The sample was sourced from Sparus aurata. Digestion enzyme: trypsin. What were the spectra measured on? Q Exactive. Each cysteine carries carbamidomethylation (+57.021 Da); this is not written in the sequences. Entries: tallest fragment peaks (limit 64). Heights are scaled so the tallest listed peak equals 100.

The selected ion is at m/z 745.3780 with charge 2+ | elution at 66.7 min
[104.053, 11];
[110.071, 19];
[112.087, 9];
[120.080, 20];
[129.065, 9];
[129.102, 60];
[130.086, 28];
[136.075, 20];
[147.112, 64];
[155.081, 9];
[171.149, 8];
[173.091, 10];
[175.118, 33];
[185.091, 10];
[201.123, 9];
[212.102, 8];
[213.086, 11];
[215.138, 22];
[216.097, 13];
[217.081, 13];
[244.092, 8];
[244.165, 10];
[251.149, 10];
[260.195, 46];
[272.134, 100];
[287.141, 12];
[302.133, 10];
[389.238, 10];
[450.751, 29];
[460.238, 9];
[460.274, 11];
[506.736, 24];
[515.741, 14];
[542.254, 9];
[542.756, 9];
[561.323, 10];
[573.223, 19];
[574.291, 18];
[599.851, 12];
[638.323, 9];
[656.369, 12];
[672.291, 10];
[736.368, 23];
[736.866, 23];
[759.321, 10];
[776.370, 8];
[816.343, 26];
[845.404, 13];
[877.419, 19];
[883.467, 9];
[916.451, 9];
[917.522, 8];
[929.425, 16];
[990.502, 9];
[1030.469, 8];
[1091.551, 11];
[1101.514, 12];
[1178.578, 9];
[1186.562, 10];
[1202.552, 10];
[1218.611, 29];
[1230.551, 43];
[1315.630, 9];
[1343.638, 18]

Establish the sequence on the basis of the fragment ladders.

The precursor at m/z 745.3780 with charge 2+ has a neutral mass of 1488.741 Da.

y series read C-terminus first; origin at water plus a proton (19.018):
y1 147.112: +128.094 = K
y2 260.195: +113.083 = L/I
y3 389.238: +129.043 = E
y4 460.274: +71.036 = A
y5 561.323: +101.049 = T
y ion 917.522: +356.199 = a gap, left open
y ion 1218.611: +301.089 = a mass that would fit D + W
End of the y ladder to MH+: 271.14 = a mass that would fit D + R

b ladder, starting at 1.007 for a proton, read from the N-terminus:
b2 272.134: +271.127 = a mass that would fit D + R
b ion 573.223: +301.089 = a mass that would fit D + W
b ion 672.291: +99.068 = V
b ion 759.321: +87.030 = S
b ion 816.343: +57.022 = G
b ion 929.425: +113.082 = L/I
b ion 1030.469: +101.044 = T
b ion 1101.514: +71.045 = A
b ion 1230.551: +129.037 = E
b ion 1343.638: +113.087 = L/I
Mass difference, last b ion to MH+ minus H2O: 128.10 = K

Putting the steps together: {271.127}{301.089}VSGLTAELK. This is not a full sequence. Leu and Ile weigh the same, so both are written L.

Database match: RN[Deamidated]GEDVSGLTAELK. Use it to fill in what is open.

- RN[Deamidated]: calculated 271.128, observed 271.127
- GED: calculated 301.091, observed 301.089
The whole peptide comes to 1488.742 Da, against 1488.741 measured.

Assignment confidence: 0.99
Assignments: 147.11 is y1 +K | 260.20 is y2 +L | 389.24 is y3 +E | 460.27 is y4 +A | 561.32 is y5 +T | 917.52 is y9 | 1218.61 is y12 +GED | 272.13 is b2 +RN[Deamidated] | 573.22 is b5 +GED | 672.29 is b6 +V | 759.32 is b7 +S | 816.34 is b8 +G | 929.43 is b9 +L | 1030.47 is b10 +T | 515.74 is b10++ | 1101.51 is b11 +A | 1230.55 is b12 +E | 1343.64 is b13 +L | 129.10 is y1-H2O | 130.09 is y1-NH3 | 450.75 is y9-NH3++ | 1315.63 is y13-H2O | 506.74 is b10-H2O++ | 542.25 is b11-H2O++ | 1202.55 is a12 | 736.37 is precursor-H2O++ | 736.87 is precursor-NH3++ | 155.08 is TA-H2O internal | 173.09 is TA internal | 215.14 is LT internal | 302.13 is DVS internal | 112.09 is immonium R-NH3 | 542.76 is b11-H2O++ iso1